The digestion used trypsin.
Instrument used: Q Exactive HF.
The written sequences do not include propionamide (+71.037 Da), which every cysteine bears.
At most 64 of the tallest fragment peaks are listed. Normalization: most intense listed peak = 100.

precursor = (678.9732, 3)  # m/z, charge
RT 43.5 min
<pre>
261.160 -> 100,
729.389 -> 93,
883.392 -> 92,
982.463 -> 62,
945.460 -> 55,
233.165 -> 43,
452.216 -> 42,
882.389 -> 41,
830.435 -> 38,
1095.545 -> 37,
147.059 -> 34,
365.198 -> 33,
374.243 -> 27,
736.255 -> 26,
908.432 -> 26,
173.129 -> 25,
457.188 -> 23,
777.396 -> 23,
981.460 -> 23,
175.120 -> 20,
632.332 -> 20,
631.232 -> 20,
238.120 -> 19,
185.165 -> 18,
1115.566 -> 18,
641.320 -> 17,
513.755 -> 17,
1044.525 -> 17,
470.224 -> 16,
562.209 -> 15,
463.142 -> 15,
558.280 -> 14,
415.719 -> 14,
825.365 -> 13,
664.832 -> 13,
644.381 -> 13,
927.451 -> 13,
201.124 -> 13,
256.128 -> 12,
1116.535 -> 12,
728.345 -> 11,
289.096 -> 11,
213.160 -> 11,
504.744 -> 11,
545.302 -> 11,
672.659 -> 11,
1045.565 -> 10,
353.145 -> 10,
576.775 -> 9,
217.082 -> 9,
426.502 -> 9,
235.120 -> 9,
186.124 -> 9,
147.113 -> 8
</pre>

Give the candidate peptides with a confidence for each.
1) CNCVCPGTVDTPSLQER, confident, 99%

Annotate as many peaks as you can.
[(147.059, "a1"), (175.120, "y1"), (238.120, "internal PGT-H2O"), (256.128, "internal PGT"), (289.096, "b2"), (365.198, "y6^2+"), (415.719, "y7^2+"), (463.142, "b3"), (470.224, "internal PGTVD"), (545.302, "y4"), (562.209, "b4"), (632.332, "y5"), (641.320, "y12-H2O^2+"), (728.345, "y13-H2O^2+"), (729.389, "y6"), (736.255, "b5"), (830.435, "y7"), (927.451, "y8-H2O"), (945.460, "y8"), (1044.525, "y9")]
Likely co-fragmented peptide: LFIVGSNSSSSTR, 2+, precursor 677.85. Ions: b2 261.160, b3 374.243, y8 825.365, y9 882.389, y10 981.460